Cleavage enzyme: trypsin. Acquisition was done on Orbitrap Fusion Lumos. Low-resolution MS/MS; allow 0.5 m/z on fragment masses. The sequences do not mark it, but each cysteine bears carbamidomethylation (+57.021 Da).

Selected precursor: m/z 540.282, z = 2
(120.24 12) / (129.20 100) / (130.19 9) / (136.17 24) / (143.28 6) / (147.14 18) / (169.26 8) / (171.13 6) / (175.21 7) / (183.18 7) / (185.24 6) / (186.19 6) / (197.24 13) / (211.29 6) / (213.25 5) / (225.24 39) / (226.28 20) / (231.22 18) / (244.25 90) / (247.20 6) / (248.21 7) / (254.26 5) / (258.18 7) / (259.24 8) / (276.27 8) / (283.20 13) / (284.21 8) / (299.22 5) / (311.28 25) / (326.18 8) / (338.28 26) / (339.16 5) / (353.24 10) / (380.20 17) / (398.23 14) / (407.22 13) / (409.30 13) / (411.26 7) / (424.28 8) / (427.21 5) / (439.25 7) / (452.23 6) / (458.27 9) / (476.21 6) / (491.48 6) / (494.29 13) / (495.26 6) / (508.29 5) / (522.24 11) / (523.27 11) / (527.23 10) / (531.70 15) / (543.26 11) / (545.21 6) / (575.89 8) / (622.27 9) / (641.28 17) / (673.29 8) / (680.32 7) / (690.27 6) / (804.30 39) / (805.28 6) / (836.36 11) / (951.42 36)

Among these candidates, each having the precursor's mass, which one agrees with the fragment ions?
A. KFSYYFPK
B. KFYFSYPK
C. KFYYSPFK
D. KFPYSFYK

Pick B, KFYFSYPK. Per candidate, the matched b and y ions number 7 for A, 13 for B, 7 for C and 5 for D.

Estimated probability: 0.99
Ion assignments: {"y1-H2O": 129.20, "imm. Y": 136.17, "y1": 147.14, "y2": 244.25, "a2": 248.21, "b2-H2O": 258.18, "b2-NH3": 259.24, "b2": 276.27, "y3": 407.22, "a3": 411.26, "b3": 439.25, "y4": 494.29, "y4 iso1": 495.26, "y5": 641.28, "b5": 673.29, "y6": 804.30, "y6 iso1": 805.28, "b6": 836.36, "y7": 951.42}